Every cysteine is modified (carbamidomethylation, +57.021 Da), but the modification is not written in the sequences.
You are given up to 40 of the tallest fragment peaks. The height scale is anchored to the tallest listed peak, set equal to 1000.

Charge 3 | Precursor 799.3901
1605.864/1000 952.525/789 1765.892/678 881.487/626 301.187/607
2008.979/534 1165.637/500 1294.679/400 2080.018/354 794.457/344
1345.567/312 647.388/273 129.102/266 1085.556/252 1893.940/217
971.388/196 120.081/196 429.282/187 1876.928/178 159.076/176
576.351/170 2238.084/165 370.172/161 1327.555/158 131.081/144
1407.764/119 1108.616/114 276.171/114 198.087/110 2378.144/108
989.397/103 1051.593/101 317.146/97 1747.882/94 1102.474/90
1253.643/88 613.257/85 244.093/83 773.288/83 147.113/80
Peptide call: GTGTAN[+0.9840]QCPTIEGGVASFAFKPGK (likely) or GTGTANQ[+0.9840]CPTIEGGVASFAFKPGK (long shot)
The fragments leave the site open.
Fragment annotation under the best match: 1605.86 [y16]; 952.53 [y9]; 1765.89 [y17]; 881.49 [y8]; 301.19 [y3]; 2008.98 [y19]; 1165.64 [y12]; 1294.68 [y13]; 2080.02 [y20]; 794.46 [y7]; 1345.57 [b14]; 647.39 [y6]; 129.10 [y1-H2O]; 1893.94 [y18]; 971.39 [b10-H2O]; 120.08 [Imm-F]; 429.28 [y4]; 1876.93 [y18-NH3]; 159.08 [b2]; 576.35 [y5]; 2238.08 [y22]; 370.17 [b5-H2O]; 1327.56 [b14-H2O]; 131.08 [a2]; 1407.76 [y14]; 1108.62 [y11]; 276.17 [int. FK]; 198.09 [b3-H2O]; 989.40 [b10]; 1051.59 [y10]; 317.15 [b4]; 1747.88 [y17-H2O]; 1102.47 [b11]; 613.26 [b7-H2O]; 244.09 [int. N[+0.9840]Q]; 773.29 [b8-H2O]; 147.11 [y1]

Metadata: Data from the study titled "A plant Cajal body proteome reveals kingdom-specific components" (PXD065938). Sample organism: Nicotiana benthamiana. Recorded for this sample: material: leaf nuclear fractions and isolated Cajal bodies; extract: fluorescence-activated sorted nuclei and particles, crosslink reversed; method: label-free, Orbitrap Exploris 480, top20 HCD; pooled peak list. Proteins were proteolysed with trypsin. The software merged each recognised isotope cluster into one peak at charge 1.